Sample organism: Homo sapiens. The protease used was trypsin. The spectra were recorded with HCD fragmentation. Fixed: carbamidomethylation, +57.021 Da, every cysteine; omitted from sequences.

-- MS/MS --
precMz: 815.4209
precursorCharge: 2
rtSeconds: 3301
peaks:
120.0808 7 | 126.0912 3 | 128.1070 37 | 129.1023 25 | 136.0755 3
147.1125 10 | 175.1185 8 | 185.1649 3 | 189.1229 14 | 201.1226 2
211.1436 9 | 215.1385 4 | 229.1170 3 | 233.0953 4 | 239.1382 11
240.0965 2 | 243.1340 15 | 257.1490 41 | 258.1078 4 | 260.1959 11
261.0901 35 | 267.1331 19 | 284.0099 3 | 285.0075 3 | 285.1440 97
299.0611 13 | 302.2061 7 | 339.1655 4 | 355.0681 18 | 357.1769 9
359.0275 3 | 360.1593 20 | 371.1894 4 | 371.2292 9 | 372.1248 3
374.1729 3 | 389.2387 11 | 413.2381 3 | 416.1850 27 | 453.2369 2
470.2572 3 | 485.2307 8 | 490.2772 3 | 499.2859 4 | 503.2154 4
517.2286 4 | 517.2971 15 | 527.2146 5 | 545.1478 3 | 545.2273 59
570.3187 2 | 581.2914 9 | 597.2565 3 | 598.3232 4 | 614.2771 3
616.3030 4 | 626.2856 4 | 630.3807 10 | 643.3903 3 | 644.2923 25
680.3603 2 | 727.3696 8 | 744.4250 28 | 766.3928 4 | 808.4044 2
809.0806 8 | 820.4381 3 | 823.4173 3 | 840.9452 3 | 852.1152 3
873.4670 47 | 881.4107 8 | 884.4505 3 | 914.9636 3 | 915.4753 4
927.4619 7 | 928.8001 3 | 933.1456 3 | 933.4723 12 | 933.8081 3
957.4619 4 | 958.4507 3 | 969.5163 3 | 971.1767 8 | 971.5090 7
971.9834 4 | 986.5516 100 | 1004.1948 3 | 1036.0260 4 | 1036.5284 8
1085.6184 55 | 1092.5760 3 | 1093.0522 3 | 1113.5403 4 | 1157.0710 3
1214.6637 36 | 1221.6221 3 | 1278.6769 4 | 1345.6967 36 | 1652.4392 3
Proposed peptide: [Acetyl]-LEMEVLENLQELK (99%)
Modified residues: acetylation on the N-terminus
Theoretical neutral mass: 1628.8331 Da
Explained intensity: 74%
Bond coverage: 11 of 12
From protein: Splicing factor YJU2 (YJU2, Q9BW85)
Organism: Homo sapiens
Precursor neutral mass: 1628.827 Da
Residues whose order the peaks leave open: L1-E2
Ion assignments: 128.1070: a1; 129.1023: y1-H2O; 147.1125: y1; 201.1226: EV-CO internal; 215.1385: LE-CO internal; 229.1170: EV internal; 233.0953: EM-CO internal; 240.0965: QE-H2O internal; 243.1340: LE internal; 257.1490: a2; 258.1078: QE internal; 260.1959: y2; 261.0901: EM internal; 267.1331: b2-H2O; 285.1440: b2; 339.1655: LEN-H2O internal; 357.1769: LEN internal; 360.1593: MEV internal; 371.1894: LQE internal; 371.2292: y3-H2O; 389.2387: y3; 416.1850: b3; 470.2572: LENL internal; 485.2307: ENLQ internal; 499.2859: y4-H2O; 517.2286: a4; 517.2971: y4; 527.2146: b4-H2O; 545.2273: b4; 616.3030: a5; 626.2856: b5-H2O; 630.3807: y5; 644.2923: b5; 744.4250: y6; 873.4670: y7; 969.5163: y8-NH3; 986.5516: y8; 1085.6184: y9; 1113.5403: b9; 1214.6637: y10; 1345.6967: y11